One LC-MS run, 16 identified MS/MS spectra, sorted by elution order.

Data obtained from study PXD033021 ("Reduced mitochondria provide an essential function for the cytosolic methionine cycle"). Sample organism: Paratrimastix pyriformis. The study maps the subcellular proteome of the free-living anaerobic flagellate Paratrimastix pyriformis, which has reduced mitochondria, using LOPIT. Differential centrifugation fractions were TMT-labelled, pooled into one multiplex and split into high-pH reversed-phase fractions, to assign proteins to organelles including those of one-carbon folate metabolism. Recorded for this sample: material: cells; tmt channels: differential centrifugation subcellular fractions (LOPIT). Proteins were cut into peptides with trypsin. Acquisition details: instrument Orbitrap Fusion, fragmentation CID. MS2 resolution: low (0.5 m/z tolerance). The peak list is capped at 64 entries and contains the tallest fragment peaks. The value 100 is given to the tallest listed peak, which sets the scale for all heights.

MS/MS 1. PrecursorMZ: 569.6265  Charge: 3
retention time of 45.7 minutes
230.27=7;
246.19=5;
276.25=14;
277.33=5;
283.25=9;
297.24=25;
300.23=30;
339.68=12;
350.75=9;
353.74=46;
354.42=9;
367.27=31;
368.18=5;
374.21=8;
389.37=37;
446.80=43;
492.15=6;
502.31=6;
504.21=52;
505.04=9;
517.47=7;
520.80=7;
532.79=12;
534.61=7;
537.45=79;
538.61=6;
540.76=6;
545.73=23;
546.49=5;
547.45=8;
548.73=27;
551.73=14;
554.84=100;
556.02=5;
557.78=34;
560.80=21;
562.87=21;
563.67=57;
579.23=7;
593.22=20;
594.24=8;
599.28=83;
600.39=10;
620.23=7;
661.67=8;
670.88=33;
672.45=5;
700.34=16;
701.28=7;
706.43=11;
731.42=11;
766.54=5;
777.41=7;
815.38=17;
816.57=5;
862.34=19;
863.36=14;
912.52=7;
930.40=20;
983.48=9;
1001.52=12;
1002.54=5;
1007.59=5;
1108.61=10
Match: (+229.16)-HPEIADDTPQQAR
Estimated probability: 0.99
Modifications: a TMT 6/10/11-plex tag on the N-terminus
Monoisotopic mass: 1705.8587 Da
Annotated peaks:
- y2, 246.19
- b3 2+, 297.24
- y5 2+, 300.23
- y6 2+, 350.75
- b4 2+, 353.74
- b1, 367.27
- b1 isotope, 368.18
- y3, 374.21
- b5 2+, 389.37
- b6 2+, 446.80
- y4, 502.31
- b7 2+, 504.21
- b8-H2O 2+, 545.73
- y10-H2O 2+, 548.73
- b8 2+, 554.84
- y10 2+, 557.78
- parent-H2O 3+, 563.67
- b3, 593.22
- b3 isotope, 594.24
- y5, 599.28
- y5 isotope, 600.39
- y12 2+, 670.88
- y6, 700.34
- y6 isotope, 701.28
- b4, 706.43
- b11 2+, 731.42
- b5, 777.41
- y7, 815.38
- y7 isotope, 816.57
- y8, 930.40
- y9, 1001.52
- y9 isotope, 1002.54
- b7, 1007.59
- b8, 1108.61

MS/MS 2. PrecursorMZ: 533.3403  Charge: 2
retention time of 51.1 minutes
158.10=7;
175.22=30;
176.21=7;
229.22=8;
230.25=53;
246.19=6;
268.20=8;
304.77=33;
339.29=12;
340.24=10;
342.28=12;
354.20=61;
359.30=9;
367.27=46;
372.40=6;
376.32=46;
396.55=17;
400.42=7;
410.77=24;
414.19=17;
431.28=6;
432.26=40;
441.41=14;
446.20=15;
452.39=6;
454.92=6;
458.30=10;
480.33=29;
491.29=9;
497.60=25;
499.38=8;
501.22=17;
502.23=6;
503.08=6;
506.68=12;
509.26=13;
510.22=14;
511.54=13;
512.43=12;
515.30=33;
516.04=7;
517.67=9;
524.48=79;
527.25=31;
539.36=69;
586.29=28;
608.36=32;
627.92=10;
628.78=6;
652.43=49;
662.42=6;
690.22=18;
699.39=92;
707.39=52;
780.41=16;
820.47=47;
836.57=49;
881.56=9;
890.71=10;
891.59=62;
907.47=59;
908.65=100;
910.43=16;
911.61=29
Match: (+229.16)-HLQVLAR
Estimated probability: 0.99
Modifications: a TMT 6/10/11-plex tag on the N-terminus
Monoisotopic mass: 1064.6658 Da
Annotated peaks:
- y1-NH3, 158.10
- y1, 175.22
- y2, 246.19
- a1, 339.29
- b4 2+, 354.20
- y3, 359.30
- b1, 367.27
- b5 2+, 410.77
- a2, 452.39
- y4, 458.30
- b2, 480.33
- parent-H2O 2+, 524.48
- y5, 586.29
- b3, 608.36
- y6, 699.39
- b4, 707.39
- b5, 820.47
- b6, 891.59

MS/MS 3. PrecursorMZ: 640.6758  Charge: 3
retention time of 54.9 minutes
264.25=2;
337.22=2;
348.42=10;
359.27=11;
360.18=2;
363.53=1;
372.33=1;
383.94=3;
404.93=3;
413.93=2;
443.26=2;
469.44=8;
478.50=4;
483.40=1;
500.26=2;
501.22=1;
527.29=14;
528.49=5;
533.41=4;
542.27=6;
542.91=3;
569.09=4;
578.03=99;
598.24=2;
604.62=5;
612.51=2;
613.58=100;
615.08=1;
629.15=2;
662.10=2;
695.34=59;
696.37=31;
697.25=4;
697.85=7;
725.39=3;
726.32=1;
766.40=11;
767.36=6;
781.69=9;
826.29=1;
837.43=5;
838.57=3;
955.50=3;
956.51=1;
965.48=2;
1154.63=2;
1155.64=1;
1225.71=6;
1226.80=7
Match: (+229.16)-AAAGPQTEQAAPAPAPSR
Estimated probability: 0.99
Modifications: a TMT 6/10/11-plex tag on the N-terminus
Monoisotopic mass: 1919.0064 Da
Annotated peaks:
- y5 2+, 264.25
- y7 2+, 348.42
- y3, 359.27
- y3 isotope, 360.18
- y8 2+, 383.94
- b3, 443.26
- b4, 500.26
- y5, 527.29
- b9-H2O 2+, 533.41
- b9 2+, 542.27
- b10 2+, 578.03
- b11 2+, 613.58
- y7, 695.34
- y7 isotope, 696.37
- b6, 725.39
- b6 isotope, 726.32
- y8, 766.40
- y8 isotope, 767.36
- b15 2+, 781.69
- y9, 837.43
- y9 isotope, 838.57
- b8, 955.50
- b8 isotope, 956.51
- y10, 965.48
- b10, 1154.63
- b10 isotope, 1155.64
- b11, 1225.71

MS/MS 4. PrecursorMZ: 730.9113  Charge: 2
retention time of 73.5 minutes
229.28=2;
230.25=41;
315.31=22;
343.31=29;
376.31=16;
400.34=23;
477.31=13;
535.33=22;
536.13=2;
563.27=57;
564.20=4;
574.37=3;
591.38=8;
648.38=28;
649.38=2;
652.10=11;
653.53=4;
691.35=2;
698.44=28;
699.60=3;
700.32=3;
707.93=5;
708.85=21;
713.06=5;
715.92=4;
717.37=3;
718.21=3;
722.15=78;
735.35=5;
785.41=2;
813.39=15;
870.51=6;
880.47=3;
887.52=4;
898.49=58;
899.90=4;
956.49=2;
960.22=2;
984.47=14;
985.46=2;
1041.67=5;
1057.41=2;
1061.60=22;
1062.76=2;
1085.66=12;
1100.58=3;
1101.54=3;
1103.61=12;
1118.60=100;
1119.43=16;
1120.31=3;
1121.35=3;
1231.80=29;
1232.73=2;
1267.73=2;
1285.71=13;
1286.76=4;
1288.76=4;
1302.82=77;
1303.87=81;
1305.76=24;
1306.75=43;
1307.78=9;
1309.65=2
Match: (+229.16)-IGYYSGNTK(+229.16)
Estimated probability: 0.99
Modifications: a TMT 6/10/11-plex tag on the N-terminus and a TMT 6/10/11-plex tag on K9
Monoisotopic mass: 1459.8077 Da
Annotated peaks:
- a1, 315.31
- b1, 343.31
- y1, 376.31
- b2, 400.34
- y2, 477.31
- a3, 535.33
- b3, 563.27
- b3 isotope, 564.20
- y3-NH3, 574.37
- y3, 591.38
- y4, 648.38
- y4 isotope, 649.38
- a4, 698.44
- y5-H2O, 717.37
- parent-H2O 2+, 722.15
- y5, 735.35
- a5, 785.41
- b5, 813.39
- b6, 870.51
- y6-H2O, 880.47
- y6, 898.49
- a7, 956.49
- b7, 984.47
- b7 isotope, 985.46
- y7, 1061.60
- y7 isotope, 1062.76
- b8, 1085.66
- y8-H2O, 1100.58
- y8-NH3, 1101.54
- y8, 1118.60
- y8 isotope, 1119.43

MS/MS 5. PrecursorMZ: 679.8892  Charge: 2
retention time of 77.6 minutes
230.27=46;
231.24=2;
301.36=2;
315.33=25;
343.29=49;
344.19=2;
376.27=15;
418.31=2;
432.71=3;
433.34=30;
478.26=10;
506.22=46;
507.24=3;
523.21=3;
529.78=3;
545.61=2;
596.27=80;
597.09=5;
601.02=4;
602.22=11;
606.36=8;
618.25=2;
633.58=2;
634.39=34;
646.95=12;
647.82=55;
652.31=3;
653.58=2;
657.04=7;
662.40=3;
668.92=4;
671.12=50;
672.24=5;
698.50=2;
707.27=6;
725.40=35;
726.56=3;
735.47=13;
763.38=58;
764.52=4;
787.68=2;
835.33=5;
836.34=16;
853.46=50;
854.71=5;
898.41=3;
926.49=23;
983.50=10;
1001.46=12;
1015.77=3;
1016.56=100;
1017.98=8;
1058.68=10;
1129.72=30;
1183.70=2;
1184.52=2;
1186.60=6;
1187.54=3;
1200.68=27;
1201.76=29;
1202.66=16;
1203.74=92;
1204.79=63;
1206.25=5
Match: (+229.16)-LYQEYGK(+229.16)
Estimated probability: 0.99
Modifications: a TMT 6/10/11-plex tag on the N-terminus and a TMT 6/10/11-plex tag on K7
Monoisotopic mass: 1357.7647 Da
Annotated peaks:
- a1, 315.33
- b1, 343.29
- y1, 376.27
- y2, 433.34
- a2, 478.26
- b2, 506.22
- b2 isotope, 507.24
- y3, 596.27
- y3 isotope, 597.09
- a3, 606.36
- b3, 634.39
- parent-H2O 2+, 671.12
- y4, 725.40
- y4 isotope, 726.56
- a4, 735.47
- b4, 763.38
- b4 isotope, 764.52
- y5-NH3, 836.34
- y5, 853.46
- a5, 898.41
- b5, 926.49
- b6, 983.50
- y6, 1016.56

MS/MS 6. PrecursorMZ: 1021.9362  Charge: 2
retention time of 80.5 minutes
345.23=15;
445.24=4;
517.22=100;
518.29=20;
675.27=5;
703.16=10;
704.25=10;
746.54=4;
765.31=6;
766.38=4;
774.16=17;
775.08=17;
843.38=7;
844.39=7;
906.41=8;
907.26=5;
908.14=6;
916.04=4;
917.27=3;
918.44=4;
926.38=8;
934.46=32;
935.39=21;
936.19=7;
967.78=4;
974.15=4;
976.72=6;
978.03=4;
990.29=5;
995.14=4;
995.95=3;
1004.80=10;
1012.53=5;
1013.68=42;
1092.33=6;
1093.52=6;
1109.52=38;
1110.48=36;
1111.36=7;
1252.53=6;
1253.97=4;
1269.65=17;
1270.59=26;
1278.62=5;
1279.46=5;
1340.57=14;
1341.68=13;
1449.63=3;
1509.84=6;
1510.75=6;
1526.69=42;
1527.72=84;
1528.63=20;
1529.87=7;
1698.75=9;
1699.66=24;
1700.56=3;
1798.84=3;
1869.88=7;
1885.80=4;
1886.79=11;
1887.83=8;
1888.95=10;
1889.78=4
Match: (+229.16)-DGDWAC(+57.02)PSC(+57.02)GNSNFAR
Estimated probability: 0.99
Modifications: a TMT 6/10/11-plex tag on the N-terminus, carbamidomethylation on C6 and carbamidomethylation on C9
Monoisotopic mass: 2041.8573 Da
Annotated peaks:
- b1, 345.23
- b3, 517.22
- b3 isotope, 518.29
- a4, 675.27
- b4, 703.16
- a5, 746.54
- y7, 765.31
- y7 isotope, 766.38
- a6, 906.41
- b6, 934.46
- b6 isotope, 935.39
- y9, 1012.53
- y10, 1109.52
- y11-NH3, 1252.53
- y11, 1269.65
- b9, 1278.62
- b9 isotope, 1279.46
- y12, 1340.57
- y12 isotope, 1341.68
- b11, 1449.63
- y13, 1526.69
- y15, 1698.75

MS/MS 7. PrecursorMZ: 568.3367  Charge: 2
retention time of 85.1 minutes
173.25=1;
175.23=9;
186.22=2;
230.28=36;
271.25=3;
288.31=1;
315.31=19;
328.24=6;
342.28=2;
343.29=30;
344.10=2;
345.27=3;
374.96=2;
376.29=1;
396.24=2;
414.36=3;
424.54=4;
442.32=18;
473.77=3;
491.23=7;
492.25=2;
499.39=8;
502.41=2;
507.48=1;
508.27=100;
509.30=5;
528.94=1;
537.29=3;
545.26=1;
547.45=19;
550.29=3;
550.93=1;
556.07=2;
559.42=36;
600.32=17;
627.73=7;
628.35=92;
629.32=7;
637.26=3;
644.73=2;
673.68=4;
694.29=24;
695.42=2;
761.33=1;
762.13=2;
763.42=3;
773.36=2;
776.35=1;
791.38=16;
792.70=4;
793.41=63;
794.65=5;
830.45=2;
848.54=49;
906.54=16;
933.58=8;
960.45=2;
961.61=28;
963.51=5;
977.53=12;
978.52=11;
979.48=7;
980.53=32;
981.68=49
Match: (+229.16)-IVGEYGLR
Estimated probability: 0.99
Modifications: a TMT 6/10/11-plex tag on the N-terminus
Monoisotopic mass: 1134.6600 Da
Annotated peaks:
- y1, 175.23
- y2-NH3, 271.25
- a1, 315.31
- y3-NH3, 328.24
- b1, 343.29
- y3, 345.27
- a2, 414.36
- b2, 442.32
- y4-NH3, 491.23
- y4-NH3 isotope, 492.25
- b3, 499.39
- y4, 508.27
- y4 isotope, 509.30
- parent-H2O 2+, 559.42
- a4, 600.32
- b4, 628.35
- b4 isotope, 629.32
- y5, 637.26
- y6, 694.29
- y6 isotope, 695.42
- a5, 763.42
- b5, 791.38
- y7, 793.41
- b6, 848.54
- a7, 933.58
- b7, 961.61

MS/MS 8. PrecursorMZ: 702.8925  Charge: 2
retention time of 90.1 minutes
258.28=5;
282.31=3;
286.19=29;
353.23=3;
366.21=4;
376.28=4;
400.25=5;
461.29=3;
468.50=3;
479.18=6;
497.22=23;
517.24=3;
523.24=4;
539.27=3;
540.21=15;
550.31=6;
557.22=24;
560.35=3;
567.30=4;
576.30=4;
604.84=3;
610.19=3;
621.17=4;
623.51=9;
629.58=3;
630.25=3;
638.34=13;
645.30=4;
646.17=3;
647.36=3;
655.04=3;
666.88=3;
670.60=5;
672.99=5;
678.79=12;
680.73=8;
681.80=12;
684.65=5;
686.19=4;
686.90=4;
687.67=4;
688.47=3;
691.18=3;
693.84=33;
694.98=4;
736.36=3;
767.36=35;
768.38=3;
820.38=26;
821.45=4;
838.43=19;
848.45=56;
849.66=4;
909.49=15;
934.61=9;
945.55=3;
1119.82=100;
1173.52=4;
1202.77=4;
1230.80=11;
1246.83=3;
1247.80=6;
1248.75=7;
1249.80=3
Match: (+42.01)-SRPLAAPLPPMGR
Estimated probability: 0.99
Modifications: acetylation on the N-terminus
Monoisotopic mass: 1403.7707 Da
Annotated peaks:
- a2, 258.28
- b2, 286.19
- b3-NH3, 366.21
- b4-NH3, 479.18
- y5-NH3, 540.21
- b5-NH3, 550.31
- y5, 557.22
- y11 2+, 560.35
- b5, 567.30
- b6, 638.34
- parent-H2O 2+, 693.84
- y7, 767.36
- y7 isotope, 768.38
- y8, 838.43
- b8, 848.45
- y9, 909.49
- b9, 945.55
- y11, 1119.82
- b11, 1173.52
- b12, 1230.80

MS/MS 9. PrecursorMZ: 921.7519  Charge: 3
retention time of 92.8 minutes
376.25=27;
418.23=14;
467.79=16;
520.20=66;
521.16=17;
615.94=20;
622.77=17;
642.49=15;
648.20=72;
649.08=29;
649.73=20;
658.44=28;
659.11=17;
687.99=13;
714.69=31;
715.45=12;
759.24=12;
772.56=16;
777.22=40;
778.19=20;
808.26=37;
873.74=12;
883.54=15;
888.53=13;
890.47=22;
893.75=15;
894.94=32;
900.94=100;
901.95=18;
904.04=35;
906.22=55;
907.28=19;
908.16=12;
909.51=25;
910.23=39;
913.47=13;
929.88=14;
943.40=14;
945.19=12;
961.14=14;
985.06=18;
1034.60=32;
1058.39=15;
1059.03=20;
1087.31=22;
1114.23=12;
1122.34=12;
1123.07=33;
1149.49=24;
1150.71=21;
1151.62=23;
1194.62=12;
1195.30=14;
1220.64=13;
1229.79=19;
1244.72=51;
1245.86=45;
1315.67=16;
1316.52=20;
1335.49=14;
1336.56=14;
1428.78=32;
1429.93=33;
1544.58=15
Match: (+229.16)-LVAEDGEDGEALDADGAEEGAGSSGGR
Estimated probability: 0.99
Modifications: a TMT 6/10/11-plex tag on the N-terminus
Monoisotopic mass: 2762.2318 Da
Annotated peaks:
- y4, 376.25
- y6, 520.20
- y6 isotope, 521.16
- b4, 642.49
- y8, 648.20
- y8 isotope, 649.08
- b13 2+, 772.56
- y9, 777.22
- y9 isotope, 778.19
- b14 2+, 808.26
- y10, 906.22
- y10 isotope, 907.28
- b17 2+, 929.88
- b7, 943.40
- b18-H2O 2+, 985.06
- y12, 1034.60
- b8 or b19 2+, 1058.39
- b20 2+, 1087.31
- y13, 1149.49
- b23 2+, 1194.62
- y14, 1220.64
- b10, 1244.72
- b10 isotope, 1245.86
- b11, 1315.67
- y15, 1335.49
- y15 isotope, 1336.56
- b12, 1428.78
- b12 isotope, 1429.93

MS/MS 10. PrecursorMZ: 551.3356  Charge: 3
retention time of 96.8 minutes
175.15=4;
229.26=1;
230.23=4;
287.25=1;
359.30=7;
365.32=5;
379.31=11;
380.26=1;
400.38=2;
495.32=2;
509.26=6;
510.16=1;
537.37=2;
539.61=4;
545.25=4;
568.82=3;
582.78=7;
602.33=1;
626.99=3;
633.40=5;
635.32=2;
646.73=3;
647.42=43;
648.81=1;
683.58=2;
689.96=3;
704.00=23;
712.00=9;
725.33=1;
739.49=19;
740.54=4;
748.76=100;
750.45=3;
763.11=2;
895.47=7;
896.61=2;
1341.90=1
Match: (+229.16)-GLK(+229.16)PYFELAR
Estimated probability: 0.99
Modifications: a TMT 6/10/11-plex tag on the N-terminus and a TMT 6/10/11-plex tag on K3
Monoisotopic mass: 1650.9863 Da
Annotated peaks:
- y1, 175.15
- b1, 287.25
- y3, 359.30
- b3 2+, 379.31
- b2, 400.38
- b5 2+, 509.26
- b6 2+, 582.78
- y8 2+, 626.99
- y5, 635.32
- b7 2+, 647.42
- y9 2+, 683.58
- b8 2+, 704.00
- b9 2+ or b3-H2O, 739.49
- y7, 895.47
- y7 isotope, 896.61

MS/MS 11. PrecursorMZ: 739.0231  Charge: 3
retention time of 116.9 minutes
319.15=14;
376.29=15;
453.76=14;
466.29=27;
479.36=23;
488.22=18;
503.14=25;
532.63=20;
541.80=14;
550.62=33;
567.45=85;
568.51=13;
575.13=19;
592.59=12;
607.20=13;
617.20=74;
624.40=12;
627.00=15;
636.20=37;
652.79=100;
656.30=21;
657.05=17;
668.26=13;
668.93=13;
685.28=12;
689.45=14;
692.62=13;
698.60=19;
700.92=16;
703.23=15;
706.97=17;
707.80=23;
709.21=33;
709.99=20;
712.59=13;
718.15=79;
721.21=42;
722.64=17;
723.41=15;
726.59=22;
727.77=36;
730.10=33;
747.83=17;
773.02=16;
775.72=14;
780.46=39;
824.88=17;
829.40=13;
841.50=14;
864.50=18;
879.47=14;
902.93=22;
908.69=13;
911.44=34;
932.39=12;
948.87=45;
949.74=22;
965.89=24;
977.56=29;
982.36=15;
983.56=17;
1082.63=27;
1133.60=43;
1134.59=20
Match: (+229.16)-C(+57.02)GQPYAVEVAMADQFGSR
Estimated probability: 0.90
Modifications: a TMT 6/10/11-plex tag on the N-terminus and carbamidomethylation on C1
Monoisotopic mass: 2214.0401 Da
Annotated peaks:
- y3, 319.15
- y4, 466.29
- b3, 575.13
- b9 2+, 617.20
- b10 2+, 652.79
- y6, 709.21
- b11 2+, 718.15
- y7, 780.46
- y8, 911.44
- b15 2+, 948.87
- b16 2+ or a7, 977.56
- y9, 982.36

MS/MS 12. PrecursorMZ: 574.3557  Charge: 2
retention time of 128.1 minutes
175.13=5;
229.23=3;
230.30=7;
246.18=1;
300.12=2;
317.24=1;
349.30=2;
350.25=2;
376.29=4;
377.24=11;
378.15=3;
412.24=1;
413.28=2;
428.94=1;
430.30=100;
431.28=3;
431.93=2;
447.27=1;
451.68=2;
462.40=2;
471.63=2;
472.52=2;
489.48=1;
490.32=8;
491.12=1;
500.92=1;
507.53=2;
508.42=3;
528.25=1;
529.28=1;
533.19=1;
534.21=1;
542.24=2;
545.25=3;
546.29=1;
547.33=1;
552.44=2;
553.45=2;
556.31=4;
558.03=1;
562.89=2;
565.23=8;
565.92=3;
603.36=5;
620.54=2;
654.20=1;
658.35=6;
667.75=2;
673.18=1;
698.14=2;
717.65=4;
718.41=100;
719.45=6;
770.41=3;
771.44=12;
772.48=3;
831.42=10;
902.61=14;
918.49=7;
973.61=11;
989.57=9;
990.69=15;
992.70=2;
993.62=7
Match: (+229.16)-FLLDLAAR
Estimated probability: 0.99
Modifications: a TMT 6/10/11-plex tag on the N-terminus
Monoisotopic mass: 1146.6964 Da
Annotated peaks:
- y1, 175.13
- y2-NH3, 229.23
- a1, 349.30
- b1, 377.24
- b1 isotope, 378.15
- y4, 430.30
- y4 isotope, 431.28
- b2, 490.32
- y5, 545.25
- y5 isotope, 546.29
- parent-H2O 2+, 565.23
- b3, 603.36
- y6, 658.35
- b4, 718.41
- b4 isotope, 719.45
- y7, 771.44
- y7 isotope, 772.48
- b5, 831.42
- b6, 902.61
- b7, 973.61

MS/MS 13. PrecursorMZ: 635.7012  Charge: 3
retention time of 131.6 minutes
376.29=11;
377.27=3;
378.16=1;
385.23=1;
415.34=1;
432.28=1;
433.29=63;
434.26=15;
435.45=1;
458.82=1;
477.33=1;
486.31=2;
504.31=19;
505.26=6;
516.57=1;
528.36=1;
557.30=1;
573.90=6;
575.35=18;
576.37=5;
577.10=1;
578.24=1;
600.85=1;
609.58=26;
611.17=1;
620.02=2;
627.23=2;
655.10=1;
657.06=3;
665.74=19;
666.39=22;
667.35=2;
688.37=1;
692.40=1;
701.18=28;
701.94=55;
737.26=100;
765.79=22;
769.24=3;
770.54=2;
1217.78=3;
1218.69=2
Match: (+229.16)-VAQQIFDDAIAAGK(+229.16)
Estimated probability: 0.99
Modifications: a TMT 6/10/11-plex tag on the N-terminus and a TMT 6/10/11-plex tag on K14
Monoisotopic mass: 1904.0773 Da
Annotated peaks:
- y1, 376.29
- y1 isotope, 377.27
- y2, 433.29
- y2 isotope, 434.26
- y3, 504.31
- y3 isotope, 505.26
- b3, 528.36
- b8 2+, 573.90
- y4, 575.35
- y4 isotope, 576.37
- b9 2+, 609.58
- b10-H2O 2+, 657.06
- b10 2+, 665.74
- b11 2+, 701.18
- b12 2+, 737.26
- b13 2+, 765.79
- b9, 1217.78
- b9 isotope, 1218.69

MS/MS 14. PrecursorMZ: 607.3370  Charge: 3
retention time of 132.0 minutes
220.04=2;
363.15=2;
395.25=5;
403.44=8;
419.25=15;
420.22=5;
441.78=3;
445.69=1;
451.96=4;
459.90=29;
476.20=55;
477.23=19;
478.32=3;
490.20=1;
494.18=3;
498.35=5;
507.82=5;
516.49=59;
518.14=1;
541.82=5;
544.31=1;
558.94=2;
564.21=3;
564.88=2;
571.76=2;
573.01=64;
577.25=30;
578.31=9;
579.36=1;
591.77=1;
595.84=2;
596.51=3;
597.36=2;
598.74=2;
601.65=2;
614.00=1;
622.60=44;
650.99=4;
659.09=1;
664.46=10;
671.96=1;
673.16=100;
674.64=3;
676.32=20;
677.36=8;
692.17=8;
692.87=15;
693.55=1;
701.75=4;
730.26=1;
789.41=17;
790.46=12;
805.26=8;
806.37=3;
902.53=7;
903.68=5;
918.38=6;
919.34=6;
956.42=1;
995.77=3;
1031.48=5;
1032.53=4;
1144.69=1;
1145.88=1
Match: (+229.16)-EMSNNLLLVTGPFR
Estimated probability: 0.99
Modifications: a TMT 6/10/11-plex tag on the N-terminus
Monoisotopic mass: 1818.9865 Da
Annotated peaks:
- y7 2+, 395.25
- y3, 419.25
- y3 isotope, 420.22
- y8 2+, 451.96
- b6 2+, 459.90
- y4, 476.20
- y4 isotope, 477.23
- b2, 490.20
- b7 2+, 516.49
- b8 2+, 573.01
- y5 or b3, 577.25
- y11 2+ or b9 2+, 622.60
- b10 2+, 673.16
- y6, 676.32
- y6 isotope, 677.36
- b11-H2O 2+ or b11-NH3 2+, 692.87
- y7, 789.41
- b5, 805.26
- b5 isotope, 806.37
- y8, 902.53
- y8 isotope, 903.68
- b6, 918.38
- b7, 1031.48
- b7 isotope, 1032.53

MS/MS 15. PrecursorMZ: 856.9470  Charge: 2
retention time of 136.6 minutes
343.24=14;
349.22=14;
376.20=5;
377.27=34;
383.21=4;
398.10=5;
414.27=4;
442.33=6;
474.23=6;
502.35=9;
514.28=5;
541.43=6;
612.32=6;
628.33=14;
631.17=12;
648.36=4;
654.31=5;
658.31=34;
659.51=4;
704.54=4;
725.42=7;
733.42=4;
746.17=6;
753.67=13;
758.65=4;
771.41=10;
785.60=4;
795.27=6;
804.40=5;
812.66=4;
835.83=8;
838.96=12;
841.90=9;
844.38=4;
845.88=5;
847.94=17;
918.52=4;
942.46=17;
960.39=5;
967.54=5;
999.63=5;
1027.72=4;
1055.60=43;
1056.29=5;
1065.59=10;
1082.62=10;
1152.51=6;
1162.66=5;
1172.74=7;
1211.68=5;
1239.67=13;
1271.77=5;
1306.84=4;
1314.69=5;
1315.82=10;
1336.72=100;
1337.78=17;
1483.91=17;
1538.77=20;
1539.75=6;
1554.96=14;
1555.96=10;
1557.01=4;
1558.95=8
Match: (+229.16)-FPSSFFLPSPSDR
Estimated probability: 0.99
Modifications: a TMT 6/10/11-plex tag on the N-terminus
Monoisotopic mass: 1711.8773 Da
Annotated peaks:
- a1, 349.22
- b1 or y3, 377.27
- b4, 648.36
- y6, 658.31
- y7, 771.41
- parent-H2O 2+, 847.94
- y8, 918.52
- b6, 942.46
- b7, 1055.60
- y9, 1065.59
- a9, 1211.68
- b9 or y11, 1239.67
- y12 or b10, 1336.72
- b12, 1538.77
- b12 isotope, 1539.75

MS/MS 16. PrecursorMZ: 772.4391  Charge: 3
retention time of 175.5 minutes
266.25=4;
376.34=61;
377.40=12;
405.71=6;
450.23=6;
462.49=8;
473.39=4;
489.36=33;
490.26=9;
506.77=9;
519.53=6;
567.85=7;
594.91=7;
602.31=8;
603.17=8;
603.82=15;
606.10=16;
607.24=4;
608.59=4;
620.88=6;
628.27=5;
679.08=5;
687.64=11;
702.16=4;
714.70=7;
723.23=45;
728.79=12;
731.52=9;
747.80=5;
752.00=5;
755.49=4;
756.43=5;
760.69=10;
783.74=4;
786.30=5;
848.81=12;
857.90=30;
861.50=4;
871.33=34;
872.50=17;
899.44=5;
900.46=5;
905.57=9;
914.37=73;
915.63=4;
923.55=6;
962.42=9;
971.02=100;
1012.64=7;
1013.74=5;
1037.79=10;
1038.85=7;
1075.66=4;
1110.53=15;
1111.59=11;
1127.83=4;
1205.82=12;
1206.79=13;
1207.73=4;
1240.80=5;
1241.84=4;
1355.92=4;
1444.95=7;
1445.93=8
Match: (+229.16)-LIQLLLNPAPAAPPAPTC(+57.02)TQ
Estimated probability: 0.90
Modifications: a TMT 6/10/11-plex tag on the N-terminus and carbamidomethylation on C18
Monoisotopic mass: 2314.2922 Da
Annotated peaks:
- b6 2+, 462.49
- y5, 606.10
- y5 isotope, 607.24
- b11 2+, 687.64
- b12 2+, 723.23
- y7-H2O, 756.43
- y8, 871.33
- y8 isotope, 872.50
- b6-H2O, 905.57
- b6, 923.55
- b7, 1037.79
- b7 isotope, 1038.85
- y11, 1110.53
- y11 isotope, 1111.59
- b9, 1205.82
- b11-H2O, 1355.92
- b12, 1444.95